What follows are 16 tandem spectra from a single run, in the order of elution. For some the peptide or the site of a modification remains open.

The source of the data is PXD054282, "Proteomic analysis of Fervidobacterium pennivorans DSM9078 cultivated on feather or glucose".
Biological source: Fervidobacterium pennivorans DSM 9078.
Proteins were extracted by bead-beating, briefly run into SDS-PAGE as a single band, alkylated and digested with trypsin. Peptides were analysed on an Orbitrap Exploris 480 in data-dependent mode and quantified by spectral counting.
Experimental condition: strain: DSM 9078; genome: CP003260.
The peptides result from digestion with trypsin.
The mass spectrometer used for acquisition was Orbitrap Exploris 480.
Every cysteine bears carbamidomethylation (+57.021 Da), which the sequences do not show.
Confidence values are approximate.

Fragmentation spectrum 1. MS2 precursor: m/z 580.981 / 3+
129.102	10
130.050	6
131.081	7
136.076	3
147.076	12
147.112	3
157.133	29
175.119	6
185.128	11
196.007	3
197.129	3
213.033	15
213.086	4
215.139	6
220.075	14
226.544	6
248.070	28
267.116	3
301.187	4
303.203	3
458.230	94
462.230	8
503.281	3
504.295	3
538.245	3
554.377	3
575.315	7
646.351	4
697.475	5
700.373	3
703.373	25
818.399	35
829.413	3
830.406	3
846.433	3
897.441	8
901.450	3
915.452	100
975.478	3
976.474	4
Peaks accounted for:
ion	m/z
y1 +K	147.112
y8 2+	504.295
y11 2+ +DNY	700.373
y1-H2O	129.102
a2	215.139
prec-NH3 3+	575.315
imm Y	136.076
Candidates, best first:
1. EIVDNYPHKIEQKK (0.55)

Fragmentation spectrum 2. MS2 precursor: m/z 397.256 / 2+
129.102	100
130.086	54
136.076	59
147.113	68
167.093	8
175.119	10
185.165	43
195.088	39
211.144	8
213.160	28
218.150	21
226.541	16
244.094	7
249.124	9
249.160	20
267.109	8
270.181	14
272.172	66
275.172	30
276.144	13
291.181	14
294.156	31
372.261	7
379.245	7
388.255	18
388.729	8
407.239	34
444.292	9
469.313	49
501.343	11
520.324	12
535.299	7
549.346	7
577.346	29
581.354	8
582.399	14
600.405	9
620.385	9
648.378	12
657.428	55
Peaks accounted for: none made
Candidates, best first: unidentified
Several fragments fit a peptide of similar m/z: HGVLLGAK (2+), giving y1 147.113, b2 195.088, y2 218.150, y3 275.172, b3 294.156, y4 388.255, b4 407.239, y5 501.343, b5 520.324, b6 577.346, y6 600.405, b7 648.378, y7 657.428

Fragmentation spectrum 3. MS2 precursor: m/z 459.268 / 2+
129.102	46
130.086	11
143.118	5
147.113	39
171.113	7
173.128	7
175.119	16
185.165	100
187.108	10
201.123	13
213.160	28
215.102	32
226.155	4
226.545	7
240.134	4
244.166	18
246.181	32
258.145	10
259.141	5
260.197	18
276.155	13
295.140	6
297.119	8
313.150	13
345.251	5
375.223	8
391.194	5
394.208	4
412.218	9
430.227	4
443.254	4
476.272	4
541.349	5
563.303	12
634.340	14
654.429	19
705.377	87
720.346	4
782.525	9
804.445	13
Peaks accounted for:
ion	m/z
y1 +K	147.113
y2 +E	276.155
y3 +V	375.223
y4 +T	476.272
y5 +S	563.303
y1-H2O	129.102
y1-NH3	130.086
y2-H2O	258.145
Candidates, best first:
1. QIISTVEK (0.50)
2. KVVDSLEK (0.35)
3. IQTTVVEK (0.05)
Another sequence also explains some of the peaks.

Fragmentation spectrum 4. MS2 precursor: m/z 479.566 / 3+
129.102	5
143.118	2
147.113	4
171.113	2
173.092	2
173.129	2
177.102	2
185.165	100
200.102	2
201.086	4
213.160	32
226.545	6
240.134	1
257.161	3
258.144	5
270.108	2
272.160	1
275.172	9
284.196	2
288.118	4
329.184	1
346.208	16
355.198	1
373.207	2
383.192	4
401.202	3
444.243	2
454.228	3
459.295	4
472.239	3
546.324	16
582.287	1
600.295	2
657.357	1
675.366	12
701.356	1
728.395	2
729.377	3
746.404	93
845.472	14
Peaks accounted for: none made
Candidates, best first: unassigned

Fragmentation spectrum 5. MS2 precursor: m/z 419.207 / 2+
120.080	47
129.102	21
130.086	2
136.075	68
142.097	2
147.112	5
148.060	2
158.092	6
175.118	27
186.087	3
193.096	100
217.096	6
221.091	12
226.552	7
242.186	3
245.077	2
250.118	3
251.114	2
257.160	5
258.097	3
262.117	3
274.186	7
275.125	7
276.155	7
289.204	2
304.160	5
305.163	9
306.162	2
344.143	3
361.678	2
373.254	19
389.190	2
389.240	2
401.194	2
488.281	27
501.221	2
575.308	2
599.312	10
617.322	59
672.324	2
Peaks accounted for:
ion	m/z
y1 +R	175.118
y2 +V	274.186
y3 +V	373.254
y4 +D	488.281
y5 +E	617.322
b2 +GY	221.091
y1-NH3	158.092
y2-NH3	257.160
y5-H2O	599.312
a2	193.096
ED internal	245.077
EDV internal	344.143
imm Y	136.075
Candidates, best first:
1. GYEDVVR (0.90)

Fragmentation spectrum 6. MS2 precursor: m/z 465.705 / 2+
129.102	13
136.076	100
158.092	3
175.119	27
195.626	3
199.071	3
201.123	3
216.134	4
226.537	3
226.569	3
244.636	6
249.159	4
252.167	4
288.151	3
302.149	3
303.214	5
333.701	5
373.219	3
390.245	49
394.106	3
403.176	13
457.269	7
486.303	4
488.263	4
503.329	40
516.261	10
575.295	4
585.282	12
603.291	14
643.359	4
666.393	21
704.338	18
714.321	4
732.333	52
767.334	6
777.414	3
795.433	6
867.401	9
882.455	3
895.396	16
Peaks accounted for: none made
Candidates, best first: unidentified
Several fragments fit a peptide of similar m/z: MRDISEYLSKR (3+), giving y1 175.119, b2 288.151, y2 303.214, y3 390.245, b3 403.176, y4 503.329, b4 516.261, b5 603.291, y5 666.393, b6 732.333, y6 795.433, b7 895.396

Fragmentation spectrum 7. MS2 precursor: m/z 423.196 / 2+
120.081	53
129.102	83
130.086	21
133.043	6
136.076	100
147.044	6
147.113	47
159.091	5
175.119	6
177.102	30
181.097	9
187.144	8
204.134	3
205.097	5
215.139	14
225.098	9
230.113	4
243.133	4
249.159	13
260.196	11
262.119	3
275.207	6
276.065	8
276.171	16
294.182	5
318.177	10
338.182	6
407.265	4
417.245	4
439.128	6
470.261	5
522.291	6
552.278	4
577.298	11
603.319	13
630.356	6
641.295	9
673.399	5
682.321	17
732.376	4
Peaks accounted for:
ion	m/z
y1 +K	147.113
y2 +F	294.182
y5 +AEM(+15.99)	641.295
b2 +GF	205.097
y1-H2O	129.102
y1-NH3	130.086
y2-H2O	276.171
y5-CH4SO	577.298
a2	177.102
imm F	120.081
Candidates, best first:
1. GFAEM(+15.99)FK (0.40)

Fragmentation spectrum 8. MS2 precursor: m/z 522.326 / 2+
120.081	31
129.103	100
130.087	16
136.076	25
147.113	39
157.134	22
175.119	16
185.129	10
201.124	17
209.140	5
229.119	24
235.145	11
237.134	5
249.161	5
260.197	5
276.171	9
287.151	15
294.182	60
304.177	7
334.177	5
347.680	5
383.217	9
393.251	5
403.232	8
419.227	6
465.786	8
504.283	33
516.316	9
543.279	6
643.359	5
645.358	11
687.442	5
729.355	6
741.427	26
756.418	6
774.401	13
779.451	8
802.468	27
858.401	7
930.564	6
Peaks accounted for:
ion	m/z
y1 +K	147.113
y2 +I	260.197
y6	687.442
y7 +D	802.468
y8 +K	930.564
y8 2+	465.786
y1-H2O	129.103
y1-NH3	130.087
Candidates, best first:
1. IKDISNLIK (0.95)

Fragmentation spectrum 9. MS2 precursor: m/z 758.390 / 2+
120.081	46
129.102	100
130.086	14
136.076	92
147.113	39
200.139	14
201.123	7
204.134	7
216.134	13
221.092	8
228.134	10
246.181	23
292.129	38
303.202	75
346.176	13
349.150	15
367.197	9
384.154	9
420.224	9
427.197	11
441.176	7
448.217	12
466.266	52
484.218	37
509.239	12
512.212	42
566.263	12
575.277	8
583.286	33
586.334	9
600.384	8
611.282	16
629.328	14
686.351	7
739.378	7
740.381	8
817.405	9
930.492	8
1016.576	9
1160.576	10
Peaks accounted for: none made
Candidates, best first: not identified

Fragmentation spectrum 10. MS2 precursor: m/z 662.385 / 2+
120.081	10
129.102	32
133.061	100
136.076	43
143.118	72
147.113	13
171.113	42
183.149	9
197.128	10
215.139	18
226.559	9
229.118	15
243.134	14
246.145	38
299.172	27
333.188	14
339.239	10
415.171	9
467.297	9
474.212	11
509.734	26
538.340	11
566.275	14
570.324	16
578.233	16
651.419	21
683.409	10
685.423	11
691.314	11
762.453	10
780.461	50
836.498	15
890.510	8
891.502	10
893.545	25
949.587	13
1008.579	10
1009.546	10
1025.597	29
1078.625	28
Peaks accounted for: none made
Candidates, best first: none found

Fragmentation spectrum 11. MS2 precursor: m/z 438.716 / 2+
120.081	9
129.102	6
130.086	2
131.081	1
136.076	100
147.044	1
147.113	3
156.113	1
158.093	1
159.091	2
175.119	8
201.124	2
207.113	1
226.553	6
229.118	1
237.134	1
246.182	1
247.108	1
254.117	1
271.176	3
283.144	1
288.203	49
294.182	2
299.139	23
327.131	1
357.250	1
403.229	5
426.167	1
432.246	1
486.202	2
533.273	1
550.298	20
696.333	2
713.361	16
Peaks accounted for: none made
Candidates, best first: not identified

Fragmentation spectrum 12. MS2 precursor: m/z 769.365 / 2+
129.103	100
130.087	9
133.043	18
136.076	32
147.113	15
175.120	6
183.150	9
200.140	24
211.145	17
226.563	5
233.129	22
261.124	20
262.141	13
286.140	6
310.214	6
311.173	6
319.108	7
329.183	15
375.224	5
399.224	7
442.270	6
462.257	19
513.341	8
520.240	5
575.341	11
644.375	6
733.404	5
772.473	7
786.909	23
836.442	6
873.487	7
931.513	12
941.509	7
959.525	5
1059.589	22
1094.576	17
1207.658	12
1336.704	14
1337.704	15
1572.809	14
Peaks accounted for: none made
Candidates, best first: unassigned

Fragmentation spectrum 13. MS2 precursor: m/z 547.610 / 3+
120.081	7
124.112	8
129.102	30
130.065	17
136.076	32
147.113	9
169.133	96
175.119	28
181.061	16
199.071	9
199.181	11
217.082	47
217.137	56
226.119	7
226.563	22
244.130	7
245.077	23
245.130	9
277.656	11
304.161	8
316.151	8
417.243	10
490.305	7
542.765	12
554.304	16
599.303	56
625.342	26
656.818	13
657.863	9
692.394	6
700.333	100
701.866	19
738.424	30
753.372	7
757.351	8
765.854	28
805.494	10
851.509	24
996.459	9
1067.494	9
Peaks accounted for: none made
Candidates, best first: no reliable match

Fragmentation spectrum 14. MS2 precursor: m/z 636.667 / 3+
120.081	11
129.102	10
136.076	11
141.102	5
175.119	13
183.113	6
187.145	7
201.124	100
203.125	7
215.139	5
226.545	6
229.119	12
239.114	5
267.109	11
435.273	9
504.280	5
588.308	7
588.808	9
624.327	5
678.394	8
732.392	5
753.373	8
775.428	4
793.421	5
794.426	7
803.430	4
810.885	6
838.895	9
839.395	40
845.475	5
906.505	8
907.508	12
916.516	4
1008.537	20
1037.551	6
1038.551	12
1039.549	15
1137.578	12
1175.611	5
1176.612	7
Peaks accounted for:
ion	m/z
y1-H2O	129.102
imm F	120.081
Candidates, best first:
1. MENFVFHNPTKLVFGK (0.55)
Apparently also in the isolation window: DLGDEEAHMLDKDFIR (3+), giving y1 175.119, b2 229.119, y3 435.273, y5 678.394, y6 793.421, y7 906.505, y8 1037.551

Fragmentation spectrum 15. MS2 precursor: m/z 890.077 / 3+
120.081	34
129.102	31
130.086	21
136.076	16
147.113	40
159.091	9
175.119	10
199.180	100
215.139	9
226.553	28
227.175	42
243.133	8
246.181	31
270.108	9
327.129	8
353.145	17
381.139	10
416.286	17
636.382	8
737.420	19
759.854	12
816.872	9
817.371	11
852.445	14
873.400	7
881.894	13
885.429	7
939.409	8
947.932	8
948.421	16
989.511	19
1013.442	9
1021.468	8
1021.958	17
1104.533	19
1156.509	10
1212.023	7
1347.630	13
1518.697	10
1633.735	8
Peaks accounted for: none made
Candidates, best first: not identified

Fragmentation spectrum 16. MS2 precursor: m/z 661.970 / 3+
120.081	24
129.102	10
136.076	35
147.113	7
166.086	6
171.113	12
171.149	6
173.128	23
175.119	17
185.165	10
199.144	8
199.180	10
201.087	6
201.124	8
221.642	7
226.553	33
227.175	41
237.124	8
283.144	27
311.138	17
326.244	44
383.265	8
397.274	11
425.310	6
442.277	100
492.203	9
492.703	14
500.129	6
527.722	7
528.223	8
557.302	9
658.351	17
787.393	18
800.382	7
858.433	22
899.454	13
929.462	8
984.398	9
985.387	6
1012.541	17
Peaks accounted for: none made
Candidates, best first: no peptide assigned